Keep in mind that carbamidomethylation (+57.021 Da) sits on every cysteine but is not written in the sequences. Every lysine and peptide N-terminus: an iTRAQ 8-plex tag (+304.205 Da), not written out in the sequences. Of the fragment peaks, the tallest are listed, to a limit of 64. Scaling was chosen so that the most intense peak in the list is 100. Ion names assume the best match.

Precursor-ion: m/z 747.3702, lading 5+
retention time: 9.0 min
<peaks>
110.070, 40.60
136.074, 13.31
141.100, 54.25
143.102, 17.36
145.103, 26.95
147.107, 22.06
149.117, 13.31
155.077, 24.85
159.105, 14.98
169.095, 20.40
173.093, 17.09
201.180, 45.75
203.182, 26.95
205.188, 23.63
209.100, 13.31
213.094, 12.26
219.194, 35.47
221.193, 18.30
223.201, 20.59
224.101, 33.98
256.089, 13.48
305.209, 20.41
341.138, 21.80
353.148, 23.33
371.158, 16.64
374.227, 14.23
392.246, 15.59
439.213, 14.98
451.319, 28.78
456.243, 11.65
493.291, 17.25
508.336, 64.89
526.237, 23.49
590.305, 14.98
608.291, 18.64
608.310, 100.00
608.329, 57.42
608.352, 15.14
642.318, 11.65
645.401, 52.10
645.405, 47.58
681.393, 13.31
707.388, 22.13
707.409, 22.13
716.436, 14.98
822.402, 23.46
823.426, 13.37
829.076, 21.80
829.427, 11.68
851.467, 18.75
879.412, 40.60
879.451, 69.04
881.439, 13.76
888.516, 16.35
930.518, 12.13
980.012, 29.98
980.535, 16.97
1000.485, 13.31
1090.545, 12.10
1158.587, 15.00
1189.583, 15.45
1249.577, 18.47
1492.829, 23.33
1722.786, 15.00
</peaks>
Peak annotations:
451.32: y1+
508.34: y2+
645.40: y3+
716.44: y4+
888.52: y6+
980.01: y17++
1158.59: y21++
392.25: b1+
493.29: b2+
608.33: b3+
707.39: b4+
822.40: b5+
879.45: b6+
1249.58: b10+
590.31: b3-H2O+
371.16: internal PGSE
456.24: internal PMAR
110.07: H immonium
Top hit: STDVN[Deamidated]GPGSEPAGDGQPMARPTTGMGATAAHGK
Est. probability: 90%
Molecular formula: C140[13C]14H250N46[15N]2O55S2 | Monoisotopic mass: 3731.8093 Da | Matched intensity: 34% | Backbone bonds with an ion: 14 of 32 | Protein: 18 kDa seed maturation protein (LEA4, A0A1L5JJI0) | Protein positions: 99-131 | Species: Arachis hypogaea | Precursor neutral mass: 3731.815 Da

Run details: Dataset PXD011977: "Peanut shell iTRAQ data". In terms of species, the sample is from Arachis hypogaea. Conditions of this sample: run type: fraction series; material: shell; extract: high-pH reversed-phase peptide fraction; itraq channels: mixed treatment conditions. The protease here was trypsin. Data were collected on TripleTOF 5600.